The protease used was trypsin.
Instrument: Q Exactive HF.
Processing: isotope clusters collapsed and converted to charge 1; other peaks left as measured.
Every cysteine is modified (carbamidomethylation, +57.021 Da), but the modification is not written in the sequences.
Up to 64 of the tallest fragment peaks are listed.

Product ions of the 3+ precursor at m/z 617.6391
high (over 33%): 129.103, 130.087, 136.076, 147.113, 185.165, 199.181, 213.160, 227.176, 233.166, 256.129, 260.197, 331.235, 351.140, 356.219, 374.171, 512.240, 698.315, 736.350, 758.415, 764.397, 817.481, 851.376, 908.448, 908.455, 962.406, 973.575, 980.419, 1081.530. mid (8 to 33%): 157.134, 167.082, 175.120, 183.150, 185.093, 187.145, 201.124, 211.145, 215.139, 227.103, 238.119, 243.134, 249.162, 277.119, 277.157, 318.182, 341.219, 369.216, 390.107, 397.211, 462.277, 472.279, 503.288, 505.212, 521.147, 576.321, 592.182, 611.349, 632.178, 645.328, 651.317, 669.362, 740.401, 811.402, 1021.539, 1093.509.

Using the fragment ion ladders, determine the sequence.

Precursor m/z 617.6391 at 3+ works out to 1849.895 Da neutral mass.

y ladder, read from the C-terminal end, beginning with water plus a proton (19.018):
y1 147.113: +128.095 = K
y2 260.197: +113.084 = L/I
y3 331.235: +71.038 = A
y4 462.277: +131.042 = M
y5 576.321: +114.044 = N
y6 736.350: +160.029 = C(+57.02)
y7 851.376: +115.026 = D
y8 980.419: +129.043 = E
y9 1093.509: +113.090 = L/I
Taking the last y ion from MH+ leaves 757.39 = a gap that this step does not resolve

b ions: N-terminus first, starting mass one proton (1.007):
b2 227.176: +226.169 = tentatively L/I + L/I
b3 356.219: +129.043 = E
b4 503.288: +147.069 = F
b? 758.415: +255.127 = a gap that this step does not resolve

Putting the steps together: <226.169>EF<255.127>LEDCNMALK. This is not a full sequence. L = Leu or Ile.

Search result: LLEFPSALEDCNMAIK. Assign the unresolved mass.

LL weighs 226.168, for the gap of 226.169.
PSA weighs 255.122, for the gap of 255.127.
The whole peptide comes to 1849.895 Da, against 1849.895 measured.

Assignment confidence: very high, 99%
Ion assignments: y1 = 147.113, y2 = 260.197, y3 = 331.235, y4 = 462.277, y5 = 576.321, y6 = 736.350, y7 = 851.376, y8 = 980.419, y9 = 1093.509, b2 = 227.176, b3 = 356.219, b4 = 503.288, b7 = 758.415, y1-H2O = 129.103, y1-NH3 = 130.087, y8-H2O = 962.406, b6-H2O = 669.362, b7-H2O = 740.401, a2 = 199.181, internal-PSA-H2O = 238.119, internal-PSA = 256.129, internal-PSAL = 369.216, internal-EFP = 374.171, internal-DCN = 390.107, internal-DCNM = 521.147